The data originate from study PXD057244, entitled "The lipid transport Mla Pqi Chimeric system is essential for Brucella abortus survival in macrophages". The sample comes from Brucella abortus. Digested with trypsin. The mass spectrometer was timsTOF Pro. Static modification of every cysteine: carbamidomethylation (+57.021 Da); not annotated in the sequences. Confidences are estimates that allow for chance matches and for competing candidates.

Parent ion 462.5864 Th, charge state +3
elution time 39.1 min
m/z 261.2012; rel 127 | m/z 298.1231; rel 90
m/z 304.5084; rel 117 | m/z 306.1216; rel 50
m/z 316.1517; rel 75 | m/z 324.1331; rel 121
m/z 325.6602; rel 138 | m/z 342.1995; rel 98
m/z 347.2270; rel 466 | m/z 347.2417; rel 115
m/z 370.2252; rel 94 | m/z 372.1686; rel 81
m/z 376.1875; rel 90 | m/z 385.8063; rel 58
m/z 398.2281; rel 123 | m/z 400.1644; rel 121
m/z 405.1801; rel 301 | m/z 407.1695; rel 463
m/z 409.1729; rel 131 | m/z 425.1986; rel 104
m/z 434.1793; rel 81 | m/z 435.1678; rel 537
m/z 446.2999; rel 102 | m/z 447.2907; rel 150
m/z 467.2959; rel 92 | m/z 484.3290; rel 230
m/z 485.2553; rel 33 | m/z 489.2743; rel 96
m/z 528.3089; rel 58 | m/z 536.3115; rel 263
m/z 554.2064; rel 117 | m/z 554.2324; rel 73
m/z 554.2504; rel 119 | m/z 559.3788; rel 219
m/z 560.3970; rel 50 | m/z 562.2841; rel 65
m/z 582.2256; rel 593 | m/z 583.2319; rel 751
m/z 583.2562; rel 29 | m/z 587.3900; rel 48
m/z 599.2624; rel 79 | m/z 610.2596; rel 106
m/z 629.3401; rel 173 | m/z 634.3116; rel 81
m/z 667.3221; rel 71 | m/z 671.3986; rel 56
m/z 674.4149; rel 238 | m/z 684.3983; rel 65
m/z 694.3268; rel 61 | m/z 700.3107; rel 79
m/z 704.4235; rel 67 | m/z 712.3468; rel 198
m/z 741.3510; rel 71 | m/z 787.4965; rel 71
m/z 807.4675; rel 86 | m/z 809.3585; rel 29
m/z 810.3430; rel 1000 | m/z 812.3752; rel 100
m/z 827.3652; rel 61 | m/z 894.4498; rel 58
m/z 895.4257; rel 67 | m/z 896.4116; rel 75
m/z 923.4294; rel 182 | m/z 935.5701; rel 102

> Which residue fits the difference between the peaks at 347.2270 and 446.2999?
The peaks are 99.0729 apart, matching valine (V) with residue mass 99.0684.

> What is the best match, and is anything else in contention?
QADHFIDLVSLK - 0.99

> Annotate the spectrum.
347.2270 y3+; 446.2999 y4+; 559.3788 y5+; 674.4149 y6+; 787.4965 y7+; 536.3115 y9++; 629.3401 y11++; 599.2624 b5+; 712.3468 b6+; 827.3652 b7+; 434.1793 b4-H2O+; 435.1678 b4-NH3+; 582.2256 b5-NH3+; 694.3268 b6-H2O+; 809.3585 b7-H2O+; 810.3430 b7-NH3+; 405.1801 b7-H2O++; 923.4294 b8-NH3+; 324.1331 int ADH; 376.1875 int FID; 400.1644 int DHF; 489.2743 int FIDL